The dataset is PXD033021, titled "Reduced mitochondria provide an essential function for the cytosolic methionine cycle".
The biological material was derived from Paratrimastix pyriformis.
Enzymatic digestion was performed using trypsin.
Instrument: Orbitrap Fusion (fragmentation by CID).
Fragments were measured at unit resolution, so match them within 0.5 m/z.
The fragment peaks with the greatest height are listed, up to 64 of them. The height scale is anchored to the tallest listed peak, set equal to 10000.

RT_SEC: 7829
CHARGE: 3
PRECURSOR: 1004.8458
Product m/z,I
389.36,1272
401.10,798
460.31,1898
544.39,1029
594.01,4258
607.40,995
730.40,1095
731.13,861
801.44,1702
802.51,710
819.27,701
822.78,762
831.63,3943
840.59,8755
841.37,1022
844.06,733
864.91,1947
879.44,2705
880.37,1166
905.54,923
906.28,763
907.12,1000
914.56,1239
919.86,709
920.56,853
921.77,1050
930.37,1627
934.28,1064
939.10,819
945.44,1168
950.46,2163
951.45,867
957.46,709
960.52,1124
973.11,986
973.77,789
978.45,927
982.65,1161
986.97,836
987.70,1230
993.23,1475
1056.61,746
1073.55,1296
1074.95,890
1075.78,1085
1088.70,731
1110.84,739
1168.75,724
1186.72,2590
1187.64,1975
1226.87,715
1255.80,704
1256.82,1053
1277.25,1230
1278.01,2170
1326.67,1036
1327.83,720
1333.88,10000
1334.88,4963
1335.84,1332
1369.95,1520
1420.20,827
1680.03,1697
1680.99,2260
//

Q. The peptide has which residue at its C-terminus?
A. Arginine [R].

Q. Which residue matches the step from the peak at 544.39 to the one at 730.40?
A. gap=186.01; residue=tryptophan (W); residue mass=186.08

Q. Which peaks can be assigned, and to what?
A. y3 +LTR 389.36; y4 +A 460.31; y5 +F 607.40; y8 +GTN 879.44; y11 +TM(ox)Q 1255.80; y12 +A 1326.67; y15 +PQQ 1680.03; y15++ 840.59; b4 544.39; b5 +W 730.40; b6 +A 801.44; b8 +GS 945.44; b9 +Q 1073.55; b10 +L 1186.72; b10++ 594.01; b11 +F 1333.88; b14++ +PQQ 844.06; b16++ +AT 930.37; b22++ 1277.25; b25++ +ALT 1420.20; y15-H2O++ 831.63; b9-NH3 1056.61; b10-H2O 1168.75; b6 isotope 802.51; y8 isotope 880.37; b10 isotope 1187.64; y12 isotope 1327.83; b11 isotope 1334.88

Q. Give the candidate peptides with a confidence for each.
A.
1. (tmt)-AATAWAGSQLFPQQATM(ox)QGTNFALTR (confidence 0.99)

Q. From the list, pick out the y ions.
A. y3, y4, y5, y8, y11, y12 and y15.

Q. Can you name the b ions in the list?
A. b4, b5, b6, b8, b9, b10, b11, b14, b16, b22 and b25.